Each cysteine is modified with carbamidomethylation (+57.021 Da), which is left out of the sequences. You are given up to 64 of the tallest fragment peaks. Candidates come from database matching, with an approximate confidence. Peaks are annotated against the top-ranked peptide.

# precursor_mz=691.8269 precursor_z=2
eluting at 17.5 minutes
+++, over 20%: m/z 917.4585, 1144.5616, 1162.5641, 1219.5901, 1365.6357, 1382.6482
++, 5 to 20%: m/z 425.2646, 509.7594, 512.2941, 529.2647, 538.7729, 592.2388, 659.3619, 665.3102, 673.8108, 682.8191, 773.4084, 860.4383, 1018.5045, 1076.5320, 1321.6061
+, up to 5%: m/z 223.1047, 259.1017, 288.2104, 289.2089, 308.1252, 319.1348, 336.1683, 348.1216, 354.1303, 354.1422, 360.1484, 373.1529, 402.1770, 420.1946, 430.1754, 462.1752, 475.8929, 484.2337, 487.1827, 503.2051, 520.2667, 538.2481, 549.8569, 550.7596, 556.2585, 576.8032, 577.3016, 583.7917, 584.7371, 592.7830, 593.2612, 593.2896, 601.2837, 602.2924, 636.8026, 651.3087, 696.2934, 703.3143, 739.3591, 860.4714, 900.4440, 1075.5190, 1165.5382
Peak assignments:
b3: 308.1252
y3: 425.2646
y9++: 509.7594
y4: 512.2941
y10-H2O++: 529.2647
b7-H2O: 592.2388
y12-H2O++: 601.2837
y5: 659.3619
p-H2O++: 682.8191
y6: 773.4084
y7: 860.4383
y8-NH3: 900.4440
y8: 917.4585
y9: 1018.5045
y10: 1075.5190
y11-H2O: 1144.5616
y11: 1162.5641
y12: 1219.5901
p: 1382.6482
Match: YGSGTGSNFSHLR
Posterior probability: 99%
Alternative assignments: nothing close
Theoretical neutral mass: 1381.6375 Da | Precursor error: +1.3 ppm | Bond coverage: 10 of 12 | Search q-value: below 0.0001 | From protein: Vitamin B12-dependent ribonucleotide reductase (BruAb1_1048, Q57D87) | Protein's organism: Brucella abortus | Measured neutral mass: 1381.639 Da | Order taken from the database: H11-R13

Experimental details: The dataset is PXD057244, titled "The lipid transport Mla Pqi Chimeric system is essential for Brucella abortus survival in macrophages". Sample origin: Brucella abortus. Conditions of this sample: material: cell lysate; extract: Strep-tag affinity pull-down of MpcA (MagStrep XT beads). The peptides come from proteins digested with trypsin. The spectra were recorded on timsTOF Pro.